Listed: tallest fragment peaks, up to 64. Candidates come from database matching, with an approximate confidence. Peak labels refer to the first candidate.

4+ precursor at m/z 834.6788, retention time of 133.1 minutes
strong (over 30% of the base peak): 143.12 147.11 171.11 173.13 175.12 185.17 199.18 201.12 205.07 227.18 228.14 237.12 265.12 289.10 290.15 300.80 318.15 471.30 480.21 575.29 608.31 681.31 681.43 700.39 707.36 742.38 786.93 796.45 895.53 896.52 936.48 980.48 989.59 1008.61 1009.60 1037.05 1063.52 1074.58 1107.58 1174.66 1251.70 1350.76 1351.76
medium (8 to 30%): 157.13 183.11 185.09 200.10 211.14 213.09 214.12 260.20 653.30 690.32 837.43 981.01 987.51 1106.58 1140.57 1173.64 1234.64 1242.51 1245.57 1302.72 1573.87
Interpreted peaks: 147.11 is y1 +K, 1074.58 is y11, 1173.64 is y12 +V, 786.93 is y16²⁺, 1037.05 is y20²⁺, 265.12 is b2 +TY, 480.21 is b4 +NT, 201.12 is y2-NH3, 575.29 is b5-H2O, 690.32 is b6-NH3, 1245.57 is b12-H2O, 237.12 is a2, 214.12 is internal-AAA
Plausible peptides:
- TYNTINPTDGSVIC(+57.02)QVSLAQVSDVDKAVAAAK, probability 0.60
- another sequence or form, probability 0.40

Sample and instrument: The sample was taken from Rattus norvegicus. Sample details: strain: Sprague-Dawley; material: liver; treatment: none (standard diet alone); dose: 0 mg/kg body weight; medium: standard diet; time: 12 weeks. Enzymatic digestion was performed using trypsin. Instrument: Q Exactive; fragmentation: HCD.